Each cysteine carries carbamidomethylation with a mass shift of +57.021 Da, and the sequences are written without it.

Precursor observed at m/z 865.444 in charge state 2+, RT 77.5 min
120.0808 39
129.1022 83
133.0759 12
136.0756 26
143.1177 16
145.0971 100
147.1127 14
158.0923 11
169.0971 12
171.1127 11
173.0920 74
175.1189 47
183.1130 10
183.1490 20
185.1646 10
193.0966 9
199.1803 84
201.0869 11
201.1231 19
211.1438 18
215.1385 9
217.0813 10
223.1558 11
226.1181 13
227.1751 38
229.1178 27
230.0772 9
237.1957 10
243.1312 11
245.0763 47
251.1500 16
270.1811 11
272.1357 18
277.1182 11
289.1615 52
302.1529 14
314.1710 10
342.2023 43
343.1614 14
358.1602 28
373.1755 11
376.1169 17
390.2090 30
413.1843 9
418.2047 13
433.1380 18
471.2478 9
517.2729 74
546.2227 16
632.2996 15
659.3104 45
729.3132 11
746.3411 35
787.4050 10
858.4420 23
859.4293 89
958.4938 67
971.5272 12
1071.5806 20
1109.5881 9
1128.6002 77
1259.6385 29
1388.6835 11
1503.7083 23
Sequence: ILDEMGLVINDVENR
Match confidence: high, 99%
Modified residues: none | Bonds covered: 13 of 14 | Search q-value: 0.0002 | From protein: Uncharacterized protein (TDE_2293, Q73KC5) | Protein positions: 179-193 | Protein's organism: Treponema denticola
Peak labels: 175.1189 y1, 289.1615 y2, 418.2047 y3, 517.2729 y4, 632.2996 y5, 746.3411 y6, 859.4293 y7, 958.4938 y8, 1071.5806 y9, 1128.6002 y10, 1259.6385 y11, 1388.6835 y12, 1503.7083 y13, 227.1751 b2, 342.2023 b3, 471.2478 b4, 659.3104 b6, 158.0923 y1-NH3, 272.1357 y2-NH3, 729.3132 y6-NH3, 199.1803 a2, 143.1177 int(GL-CO), 171.1127 int(GL), 201.1231 int(LD-CO), 217.0813 int(DE-CO), 229.1178 int(LD), 230.0772 int(ND), 245.0763 int(DE), 270.1811 int(GLV), 302.1529 int(MGL), 343.1614 int(IND), 358.1602 int(LDE), 376.1169 int(DEM), 433.1380 int(DEMG)
Likely co-fragmented peptide: TAVNGTCLEVNKAELEALIKEDPLVTGVELHIAKPGDNTR (5+, m/z 863.86): 173.0920 b2, 390.2090 y3, 787.4050 y7, 858.4420 y8, 971.5272 y9

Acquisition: This one is from Treponema denticola ATCC 35405. Recorded for this sample: strain: ATCC 35405. Enzyme: trypsin. The data come from Q Exactive.